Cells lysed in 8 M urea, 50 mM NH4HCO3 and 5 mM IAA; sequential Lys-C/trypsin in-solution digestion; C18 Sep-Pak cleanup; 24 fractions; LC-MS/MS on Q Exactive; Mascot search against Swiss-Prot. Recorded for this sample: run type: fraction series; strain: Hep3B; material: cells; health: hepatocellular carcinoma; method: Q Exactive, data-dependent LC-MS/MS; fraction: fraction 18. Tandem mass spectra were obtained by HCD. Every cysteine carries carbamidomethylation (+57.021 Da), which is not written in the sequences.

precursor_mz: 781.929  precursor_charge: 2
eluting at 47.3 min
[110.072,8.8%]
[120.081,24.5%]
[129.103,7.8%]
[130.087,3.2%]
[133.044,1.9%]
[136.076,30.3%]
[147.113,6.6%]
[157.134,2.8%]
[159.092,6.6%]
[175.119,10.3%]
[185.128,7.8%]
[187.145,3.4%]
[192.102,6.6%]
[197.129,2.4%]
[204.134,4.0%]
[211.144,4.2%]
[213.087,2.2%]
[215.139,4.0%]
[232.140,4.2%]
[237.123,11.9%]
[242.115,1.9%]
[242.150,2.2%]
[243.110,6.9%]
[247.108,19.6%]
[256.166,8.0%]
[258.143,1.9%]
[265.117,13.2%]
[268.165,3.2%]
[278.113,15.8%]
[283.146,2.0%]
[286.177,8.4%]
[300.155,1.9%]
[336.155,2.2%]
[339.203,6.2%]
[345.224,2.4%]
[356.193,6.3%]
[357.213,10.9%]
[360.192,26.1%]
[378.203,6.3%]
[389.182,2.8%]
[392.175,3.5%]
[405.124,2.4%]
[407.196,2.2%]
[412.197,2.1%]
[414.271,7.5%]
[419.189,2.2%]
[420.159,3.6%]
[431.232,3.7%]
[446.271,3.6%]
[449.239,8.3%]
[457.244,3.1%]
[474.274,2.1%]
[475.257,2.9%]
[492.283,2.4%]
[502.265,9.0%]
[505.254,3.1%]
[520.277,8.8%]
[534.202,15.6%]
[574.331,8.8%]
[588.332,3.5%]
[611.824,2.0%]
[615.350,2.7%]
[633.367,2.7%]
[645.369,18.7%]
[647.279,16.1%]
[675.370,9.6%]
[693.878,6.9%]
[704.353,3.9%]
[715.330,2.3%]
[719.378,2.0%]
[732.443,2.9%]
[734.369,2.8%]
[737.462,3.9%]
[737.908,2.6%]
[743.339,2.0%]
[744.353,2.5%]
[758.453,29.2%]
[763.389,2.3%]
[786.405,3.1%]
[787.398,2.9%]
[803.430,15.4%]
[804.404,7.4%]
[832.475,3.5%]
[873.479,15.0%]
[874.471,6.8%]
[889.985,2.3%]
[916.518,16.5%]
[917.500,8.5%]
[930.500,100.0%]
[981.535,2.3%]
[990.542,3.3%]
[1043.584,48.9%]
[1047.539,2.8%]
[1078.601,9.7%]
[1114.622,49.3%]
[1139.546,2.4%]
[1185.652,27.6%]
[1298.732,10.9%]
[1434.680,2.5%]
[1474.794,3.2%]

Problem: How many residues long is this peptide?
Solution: 15 amino acid residues.

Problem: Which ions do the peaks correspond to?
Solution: 930.500 = y9 | 1114.622 = y11 | 1043.584 = y10 | 136.076 = immonium Y | 758.453 = y7 | 1185.652 = y12 | 360.192 = b3-H2O | 247.108 = b2-H2O | 645.369 = y6 | 873.479 = y8 | 265.117 = b2 | 237.123 = a2 | 1298.732 = y13 | 357.213 = int. TLAA | 175.119 = y1 | 502.265 = b5-H2O | 574.331 = y5 | 520.277 = b5 | 286.177 = int. TLA | 449.239 = b4 | 256.166 = int. LAA | 185.128 = int. LA | 378.203 = b3 | 232.140 = y2 | 215.139 = int. TL | 431.232 = b4-H2O | 446.271 = y4 | 187.145 = int. TL-CO | 268.165 = int. TLA-H2O | 457.244 = y9-NH3(2+) | 787.398 = b8-H2O | 157.134 = int. LA-CO | 615.350 = b6-H2O | 633.367 = b6 | 197.129 = int. TL-H2O | 345.224 = y3 | 492.283 = a5 | 242.150 = int. ALG | 300.155 = int. DLA

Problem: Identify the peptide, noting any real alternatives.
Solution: YTLAALGDLAQTLGR
Probability correct: 99%